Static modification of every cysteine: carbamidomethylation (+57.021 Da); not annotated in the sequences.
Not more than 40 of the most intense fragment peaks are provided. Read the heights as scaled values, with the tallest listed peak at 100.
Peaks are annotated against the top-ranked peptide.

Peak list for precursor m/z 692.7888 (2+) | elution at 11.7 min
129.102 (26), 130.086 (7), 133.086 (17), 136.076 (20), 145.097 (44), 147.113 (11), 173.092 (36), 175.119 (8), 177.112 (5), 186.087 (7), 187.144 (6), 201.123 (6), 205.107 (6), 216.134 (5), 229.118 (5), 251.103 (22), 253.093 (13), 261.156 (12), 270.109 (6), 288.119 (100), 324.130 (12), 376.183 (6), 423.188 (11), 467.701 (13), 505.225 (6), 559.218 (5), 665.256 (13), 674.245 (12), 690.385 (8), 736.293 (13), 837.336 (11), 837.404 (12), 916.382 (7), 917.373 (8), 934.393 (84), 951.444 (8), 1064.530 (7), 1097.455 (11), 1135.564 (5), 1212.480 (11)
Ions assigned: y1 +K (147.11) | y2 +N (261.16) | y3 +D (376.18) | y4 +E (505.23) | y5 +C (665.26) | y6 +A (736.29) | y7 +T (837.34) | y8 +P (934.39) | y8++ (467.70) | y9 +Y (1097.46) | y10 +D (1212.48) | b2 +TA (173.09) | b3 +D (288.12) | y1-H2O (129.10) | y1-NH3 (130.09) | y8-H2O (916.38) | y8-NH3 (917.37) | b3-H2O (270.11) | a2 (145.10) | internal-PTACE (559.22) | internal-PTACED (674.25) | imm Y (136.08)
Interpretation: TADYPTACEDNK
Assignment confidence: 99%
Chemical formula: C56H85N15O24S; Theoretical neutral mass: 1383.5613 Da; Precursor error: +1.3 ppm; Explained intensity: 74%; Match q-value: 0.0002; Observed mass: 1383.563 Da; Stretches of unproven order: T1-A2

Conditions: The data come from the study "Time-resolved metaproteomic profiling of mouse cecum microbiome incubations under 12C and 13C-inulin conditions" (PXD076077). Digestion was done with trypsin. Note that the data were acquired on Orbitrap Fusion with HCD fragmentation.